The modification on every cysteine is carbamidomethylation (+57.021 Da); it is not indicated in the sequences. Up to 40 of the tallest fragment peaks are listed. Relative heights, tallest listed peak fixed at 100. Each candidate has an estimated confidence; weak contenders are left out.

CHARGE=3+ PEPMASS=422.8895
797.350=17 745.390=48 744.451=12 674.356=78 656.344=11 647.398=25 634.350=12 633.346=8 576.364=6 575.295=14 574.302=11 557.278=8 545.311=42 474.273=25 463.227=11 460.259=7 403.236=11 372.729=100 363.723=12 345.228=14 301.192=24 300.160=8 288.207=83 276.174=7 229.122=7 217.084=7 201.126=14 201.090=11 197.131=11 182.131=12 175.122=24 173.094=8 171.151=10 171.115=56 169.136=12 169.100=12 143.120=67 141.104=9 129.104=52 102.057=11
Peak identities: y1 at 175.122, y6 at 797.350, y7(2+) at 463.227, b2 at 229.122, a2 at 201.126
Rank 1: VEIKDENYTR [90%]
PTMs: none
Calculated monoisotopic mass: 1265.6252 Da
Precursor mass error: +16.9 ppm
Share of listed intensity explained: 8%
Protein match: 23S rRNA (Uracil(1939)-C(5))-methyltransferase RlmD (rlmD, A0AAW9JQC8)
Location: 75-84
Precursor neutral mass: 1265.647 Da

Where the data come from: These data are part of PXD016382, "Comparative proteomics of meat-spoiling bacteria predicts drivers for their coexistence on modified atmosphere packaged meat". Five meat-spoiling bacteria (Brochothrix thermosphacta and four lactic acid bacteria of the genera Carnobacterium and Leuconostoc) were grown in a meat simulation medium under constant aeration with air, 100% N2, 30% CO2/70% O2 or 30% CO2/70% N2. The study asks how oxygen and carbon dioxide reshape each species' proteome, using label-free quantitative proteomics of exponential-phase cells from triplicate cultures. Conditions of this sample: material: bacterial cells; medium: meat simulation medium; time: exponential growth phase. The enzyme used for digestion was trypsin. The peptide ions were fragmented by HCD; the mass spectrometer was Q Exactive HF-X.